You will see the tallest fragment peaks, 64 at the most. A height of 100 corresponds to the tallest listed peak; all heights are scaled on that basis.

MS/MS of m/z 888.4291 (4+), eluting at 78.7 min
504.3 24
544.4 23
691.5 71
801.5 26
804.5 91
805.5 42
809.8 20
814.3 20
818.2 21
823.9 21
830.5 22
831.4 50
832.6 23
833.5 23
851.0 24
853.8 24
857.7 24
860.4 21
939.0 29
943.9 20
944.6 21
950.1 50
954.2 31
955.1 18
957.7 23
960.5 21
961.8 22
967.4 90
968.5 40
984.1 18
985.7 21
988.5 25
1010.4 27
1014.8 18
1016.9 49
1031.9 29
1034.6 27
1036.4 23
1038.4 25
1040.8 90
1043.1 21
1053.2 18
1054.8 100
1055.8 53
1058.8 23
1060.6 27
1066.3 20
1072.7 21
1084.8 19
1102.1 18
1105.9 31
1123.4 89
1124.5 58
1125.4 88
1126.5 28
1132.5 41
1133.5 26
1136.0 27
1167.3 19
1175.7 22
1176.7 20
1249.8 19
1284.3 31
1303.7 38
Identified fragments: y5 (544.4), y6 (691.5), y7 (804.5), y9 (1054.8), y18²⁺ (1040.8), y25³⁺ (950.1), y27³⁺ (1016.9), b5 (504.3), b11 (1175.7), b12 (1303.7), b19²⁺ (1010.4), b21²⁺ (1132.5), y8 or y17²⁺ (967.4), y7 isotope (805.5), y9 isotope (1055.8), b11 isotope (1176.7)
Best candidate: GDFLASLENDIKPAFGTNQEDYASYIM[Oxidation]NGIIK - firm, 99%
Molecular formula: C158H240N38O53S; Calculated monoisotopic mass: 3549.6974 Da; Precursor error: -2.8 ppm; Matched intensity: 39%; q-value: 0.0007

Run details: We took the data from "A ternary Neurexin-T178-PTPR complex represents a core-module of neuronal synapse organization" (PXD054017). Organisms in this study: Mus musculus and Rattus norvegicus. Conditions of this sample: material: brain membrane fraction; treatment: affinity purification with anti-RTN4R; method: Orbitrap Elite, CID top10. The peptides come from proteins digested with trypsin. Low-resolution MS/MS; allow 0.5 m/z on fragment masses.